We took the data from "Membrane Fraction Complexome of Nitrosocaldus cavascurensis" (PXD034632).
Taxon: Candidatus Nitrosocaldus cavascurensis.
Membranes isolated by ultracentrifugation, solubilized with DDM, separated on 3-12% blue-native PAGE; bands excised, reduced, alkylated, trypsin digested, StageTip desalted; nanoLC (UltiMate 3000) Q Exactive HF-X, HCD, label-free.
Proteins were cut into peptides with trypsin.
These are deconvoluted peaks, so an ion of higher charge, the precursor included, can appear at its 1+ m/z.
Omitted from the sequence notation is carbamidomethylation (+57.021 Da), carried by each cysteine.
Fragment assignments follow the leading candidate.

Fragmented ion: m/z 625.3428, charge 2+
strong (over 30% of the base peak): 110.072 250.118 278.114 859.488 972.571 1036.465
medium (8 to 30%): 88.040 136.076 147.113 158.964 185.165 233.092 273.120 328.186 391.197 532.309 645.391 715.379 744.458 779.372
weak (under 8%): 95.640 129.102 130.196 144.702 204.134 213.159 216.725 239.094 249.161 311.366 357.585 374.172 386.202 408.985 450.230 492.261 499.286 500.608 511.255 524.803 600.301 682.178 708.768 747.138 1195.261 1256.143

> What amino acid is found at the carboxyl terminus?
Lysine, i.e. K.

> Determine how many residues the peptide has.
The peptide is 11 residues long.

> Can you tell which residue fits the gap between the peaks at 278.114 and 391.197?
Difference 113.083, in line with leucine or isoleucine (L/I) (residue mass 113.084).

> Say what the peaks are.
147.11  y1
532.31  y5
645.39  y6
744.46  y7
859.49  y8
972.57  y9
278.11  b2
391.20  b3
129.10  y1-H2O
374.17  b3-NH3
250.12  a2
185.17  VL-CO internal
213.16  VL internal
273.12  SNA internal
328.19  LDV internal
386.20  LSNA internal
88.04  imm(D)
136.08  imm(Y)

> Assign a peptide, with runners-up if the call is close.
NYLDVLSNAIK (99%)

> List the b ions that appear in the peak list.
b2 and b3.

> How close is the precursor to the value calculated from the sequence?
Theoretical m/z 625.3430; mass error -0.3 ppm.

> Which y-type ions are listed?
y1, y5, y6, y7, y8 and y9.

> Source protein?
Putative subtilase family protein (NCAV_0189, A0A2K5AP55), residues 854 to 864.